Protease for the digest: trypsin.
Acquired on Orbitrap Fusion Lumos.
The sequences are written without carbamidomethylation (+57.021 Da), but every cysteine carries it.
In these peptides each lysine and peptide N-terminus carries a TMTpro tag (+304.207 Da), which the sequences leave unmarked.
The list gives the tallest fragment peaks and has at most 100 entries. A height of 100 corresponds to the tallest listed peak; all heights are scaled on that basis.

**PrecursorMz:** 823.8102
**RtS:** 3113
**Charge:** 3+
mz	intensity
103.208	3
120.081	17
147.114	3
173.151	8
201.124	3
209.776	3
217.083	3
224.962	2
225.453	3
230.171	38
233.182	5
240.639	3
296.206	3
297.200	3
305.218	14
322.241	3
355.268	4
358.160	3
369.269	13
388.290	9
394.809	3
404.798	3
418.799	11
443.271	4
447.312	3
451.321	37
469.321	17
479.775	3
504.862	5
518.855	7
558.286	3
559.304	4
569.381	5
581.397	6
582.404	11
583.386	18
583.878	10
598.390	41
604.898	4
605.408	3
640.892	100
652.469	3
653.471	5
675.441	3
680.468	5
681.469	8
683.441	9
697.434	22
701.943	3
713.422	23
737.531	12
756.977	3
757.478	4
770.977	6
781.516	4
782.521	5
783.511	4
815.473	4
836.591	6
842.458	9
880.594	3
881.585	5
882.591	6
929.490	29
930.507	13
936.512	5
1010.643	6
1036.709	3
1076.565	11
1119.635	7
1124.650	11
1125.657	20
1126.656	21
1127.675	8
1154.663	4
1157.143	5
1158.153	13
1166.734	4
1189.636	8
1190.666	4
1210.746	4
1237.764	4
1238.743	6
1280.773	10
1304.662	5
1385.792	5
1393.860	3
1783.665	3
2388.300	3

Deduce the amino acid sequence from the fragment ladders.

The 3+ precursor at m/z 823.8102 corresponds to a neutral mass of 2468.409 Da.

y ladder from the C-terminus, baseline water + proton = 19.018:
y1 451.321: +432.303 = K(+304.21)
y2 598.390: +147.069 = F
y3 713.422: +115.032 = D
y4 842.458: +129.036 = E
y5 929.490: +87.032 = S
y6 1076.565: +147.075 = F
y7 1189.636: +113.071 = L/I
y8 1304.662: +115.026 = D
Taking the last y ion from MH+ leaves 1164.75 = a stretch that the mass alone does not identify

The b series goes from the N-terminus, and its starting value is a proton (1.007):
b1 737.531: +736.524 = K(+304.21) with the terminal +304.21
b2 836.591: +99.060 = V
b4 1036.709: +200.118 = perhaps L/I + S, or T + V (order unknown)
b6 1280.773: +244.064 = perhaps D + E (order unknown)
b7 1393.860: +113.087 = L/I

Given the precursor mass, the b ion at 1036.709 and the y ion at 1304.662 break bonds that are 129.05 apart: E

Together the steps give KV[200.118]EDLFSEDFK, with each open stretch written as its mass. Leu and Ile weigh the same, so both are written L.

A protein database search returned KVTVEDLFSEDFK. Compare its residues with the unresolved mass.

200.118 Da is TV, whose residues add up to 200.116.
The peptide's calculated mass is 2468.398 Da.

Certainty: very high, 99%
Fragment ions: 120.081 [immonium F], 201.124 [int VT], 217.083 [int SE], 305.218 [tag ion], 358.160 [int EDL], 369.269 [b1++], 418.799 [b2++], 451.321 [y1], 469.321 [b3++], 518.855 [b4++], 583.386 [b5++], 598.390 [y2], 640.892 [b6++], 697.434 [b7++], 713.422 [y3], 737.531 [b1], 770.977 [b8++], 836.591 [b2], 842.458 [y4], 929.490 [y5], 936.512 [b11++], 1036.709 [b4], 1076.565 [y6], 1189.636 [y7], 1280.773 [b6], 1304.662 [y8], 1393.860 [b7]